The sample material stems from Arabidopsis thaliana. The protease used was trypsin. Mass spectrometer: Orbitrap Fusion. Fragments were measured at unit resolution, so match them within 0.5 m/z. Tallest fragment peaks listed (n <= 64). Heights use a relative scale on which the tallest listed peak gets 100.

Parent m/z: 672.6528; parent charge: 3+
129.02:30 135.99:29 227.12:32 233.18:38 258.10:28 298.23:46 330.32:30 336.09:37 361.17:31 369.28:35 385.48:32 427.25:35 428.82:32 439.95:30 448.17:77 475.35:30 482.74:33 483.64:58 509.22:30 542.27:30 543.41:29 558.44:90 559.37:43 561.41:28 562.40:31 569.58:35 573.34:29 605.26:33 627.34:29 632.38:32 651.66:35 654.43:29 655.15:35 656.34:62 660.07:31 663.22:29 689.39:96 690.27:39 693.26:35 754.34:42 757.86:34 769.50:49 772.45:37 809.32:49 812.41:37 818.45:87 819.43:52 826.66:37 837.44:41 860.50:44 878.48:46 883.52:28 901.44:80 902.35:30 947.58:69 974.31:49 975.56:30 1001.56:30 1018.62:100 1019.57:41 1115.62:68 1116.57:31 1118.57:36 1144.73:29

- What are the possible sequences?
  MGFM(+15.99)PYSAPAEEGAISTLK (good, 90%); or M(+15.99)GFMPYSAPAEEGAISTLK (speculative, 10%)

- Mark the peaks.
  135.99 (Y immonium), 336.09 (b3), 361.17 (y3), 448.17 (y4), 558.44 (y11 2+), 561.41 (y5), 632.38 (y6), 689.39 (y7), 690.27 (y7 M+1), 693.26 (b13 2+), 818.45 (y8), 819.43 (y8 M+1), 883.52 (b8-H2O), 901.44 (b8), 902.35 (b8 M+1), 947.58 (y9), 1001.56 (y10-NH3), 1018.62 (y10), 1019.57 (y10 M+1), 1115.62 (y11), 1116.57 (y11 M+1)